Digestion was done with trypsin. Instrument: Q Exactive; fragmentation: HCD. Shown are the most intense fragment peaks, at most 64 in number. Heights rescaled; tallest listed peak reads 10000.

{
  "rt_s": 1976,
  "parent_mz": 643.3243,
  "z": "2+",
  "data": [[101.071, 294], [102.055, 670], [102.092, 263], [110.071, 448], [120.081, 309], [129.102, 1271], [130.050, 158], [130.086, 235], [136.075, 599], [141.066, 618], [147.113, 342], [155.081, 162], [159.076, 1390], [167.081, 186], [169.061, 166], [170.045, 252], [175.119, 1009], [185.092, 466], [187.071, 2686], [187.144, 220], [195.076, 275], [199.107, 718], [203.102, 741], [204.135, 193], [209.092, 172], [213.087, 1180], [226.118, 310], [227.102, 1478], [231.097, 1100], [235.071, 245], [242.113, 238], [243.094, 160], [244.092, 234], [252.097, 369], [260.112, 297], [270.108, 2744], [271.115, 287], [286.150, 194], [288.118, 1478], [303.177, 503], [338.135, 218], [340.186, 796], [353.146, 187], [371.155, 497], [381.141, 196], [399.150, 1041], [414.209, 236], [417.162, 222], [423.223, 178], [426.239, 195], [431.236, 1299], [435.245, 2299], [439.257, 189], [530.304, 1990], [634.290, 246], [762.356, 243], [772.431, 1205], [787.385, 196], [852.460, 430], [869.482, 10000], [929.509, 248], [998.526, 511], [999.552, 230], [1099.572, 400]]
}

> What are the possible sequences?
GETEPEIVQQR
Conf.: 0.99

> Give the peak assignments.
- y_1+, 175.119
- y_2+, 303.177
- y_3+, 431.236
- y_4+, 530.304
- y_6+, 772.431
- y_7+, 869.482
- y_7++, 435.245
- y_8+, 998.526
- y_9+, 1099.572
- b_2+, 187.071
- b_3+, 288.118
- b_4+, 417.162
- y_2-NH3+, 286.150
- y_3-NH3+, 414.209
- y_7-NH3+, 852.460
- y_7-H2O++, 426.239
- b_2-H2O+, 169.061
- b_3-H2O+, 270.108
- b_4-H2O+, 399.150
- a_2+, 159.076
- internal EP-CO, 199.107
- internal ET-CO, 203.102
- internal EP-H2O, 209.092
- internal ET-H2O, 213.087
- internal EP, 227.102
- internal ET, 231.097
- internal PEI, 340.186
- internal PEIV, 439.257
- Q immonium, 101.071
- E immonium, 102.055

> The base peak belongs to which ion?
Ion y_7+ is the peak at m/z 869.482: the last 7 residues (PEIVQQR), charge 1+.